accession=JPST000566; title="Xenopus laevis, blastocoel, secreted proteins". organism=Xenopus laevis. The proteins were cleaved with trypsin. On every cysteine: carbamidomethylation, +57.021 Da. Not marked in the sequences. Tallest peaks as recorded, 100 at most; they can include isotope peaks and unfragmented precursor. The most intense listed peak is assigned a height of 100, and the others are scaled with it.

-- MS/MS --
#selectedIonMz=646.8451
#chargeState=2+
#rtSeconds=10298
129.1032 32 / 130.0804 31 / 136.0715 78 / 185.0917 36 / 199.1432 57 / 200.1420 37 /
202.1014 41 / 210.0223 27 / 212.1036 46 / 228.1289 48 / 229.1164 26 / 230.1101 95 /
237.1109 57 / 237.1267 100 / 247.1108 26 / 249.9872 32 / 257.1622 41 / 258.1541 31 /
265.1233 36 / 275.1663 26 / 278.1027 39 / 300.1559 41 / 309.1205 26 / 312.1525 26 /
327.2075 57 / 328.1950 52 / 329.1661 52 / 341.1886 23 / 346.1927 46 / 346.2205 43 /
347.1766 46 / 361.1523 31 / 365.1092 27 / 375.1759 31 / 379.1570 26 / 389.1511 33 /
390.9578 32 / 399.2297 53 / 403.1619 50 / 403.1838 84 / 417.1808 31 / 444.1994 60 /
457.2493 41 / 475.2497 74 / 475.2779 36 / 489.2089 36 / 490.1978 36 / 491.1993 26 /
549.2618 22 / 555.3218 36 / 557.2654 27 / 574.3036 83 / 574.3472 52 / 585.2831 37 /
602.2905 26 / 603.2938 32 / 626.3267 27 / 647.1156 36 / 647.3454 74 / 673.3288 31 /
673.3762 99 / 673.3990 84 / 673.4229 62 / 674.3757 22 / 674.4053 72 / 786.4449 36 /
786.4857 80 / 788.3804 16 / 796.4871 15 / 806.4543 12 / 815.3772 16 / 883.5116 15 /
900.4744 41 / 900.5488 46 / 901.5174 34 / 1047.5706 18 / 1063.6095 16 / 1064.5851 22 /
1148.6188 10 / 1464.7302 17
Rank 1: GATYNIVVEAQK - highly likely, 90%
Chemical formula: C57H93N15O19
Error: -1.2 ppm
Intensity explained: 36%
Measured neutral mass: 1291.676 Da
Ions assigned:
275.1663	y2
346.2205	y3
475.2497	y4
574.3036	y5
673.3990	y6
786.4857	y7
900.5488	y8
1063.6095	y9
230.1101	b3
129.1032	y1-H2O
257.1622	y2-H2O
258.1541	y2-NH3
457.2493	y4-H2O
328.1950	y6-H2O^2+
883.5116	y8-NH3
212.1036	b3-H2O
375.1759	b4-H2O
489.2089	b5-H2O
490.1978	b5-NH3
602.2905	b6-H2O
603.2938	b6-NH3
300.1559	int(VEA)
327.2075	int(NIV)
399.2297	int(VVEA)
674.4053	y6 M+1